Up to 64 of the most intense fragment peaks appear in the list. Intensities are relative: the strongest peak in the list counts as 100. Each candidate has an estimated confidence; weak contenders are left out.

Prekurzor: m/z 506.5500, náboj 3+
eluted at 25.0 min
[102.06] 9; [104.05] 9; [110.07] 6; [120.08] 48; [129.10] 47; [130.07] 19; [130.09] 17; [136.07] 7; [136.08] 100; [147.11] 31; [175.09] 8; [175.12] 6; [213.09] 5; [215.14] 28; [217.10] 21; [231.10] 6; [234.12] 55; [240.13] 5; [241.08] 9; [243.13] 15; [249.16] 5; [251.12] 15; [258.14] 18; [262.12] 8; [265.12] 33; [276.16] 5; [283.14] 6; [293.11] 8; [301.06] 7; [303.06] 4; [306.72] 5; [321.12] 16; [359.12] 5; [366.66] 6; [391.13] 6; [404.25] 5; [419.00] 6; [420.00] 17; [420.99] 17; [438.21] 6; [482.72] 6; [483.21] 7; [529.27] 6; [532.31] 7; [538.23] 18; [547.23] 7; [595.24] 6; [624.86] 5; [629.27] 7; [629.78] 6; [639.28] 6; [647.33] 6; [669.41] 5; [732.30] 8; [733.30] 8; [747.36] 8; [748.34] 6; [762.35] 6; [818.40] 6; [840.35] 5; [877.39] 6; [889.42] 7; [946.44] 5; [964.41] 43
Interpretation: NFYESDDDQKEK [very high]
Mods: none
Monoisotopic mass: 1516.6318 Da
Neutral mass: 1516.628 Da
Marked peaks:
y1 +K: 147.11
y2 +E: 276.16
y3 +K: 404.25
y4 +Q: 532.31
y5 +D: 647.33
y6 +D: 762.35
y7 +D: 877.39
y8 +S: 964.41
y8^2: 482.72
y9^2 +E: 547.23
b2 +NF: 262.12
y1-18: 129.10
y1-17: 130.09
y2-18: 258.14
y9-18^2: 538.23
a2: 234.12
internal YE-28: 265.12
internal YE: 293.11
imm. E: 102.06
imm. F: 120.08
imm. Y: 136.08
y8^2 M+1: 483.21

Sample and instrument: Organism: Homo sapiens. Enzyme used for proteolysis: trypsin. How were the ions fragmented? By HCD.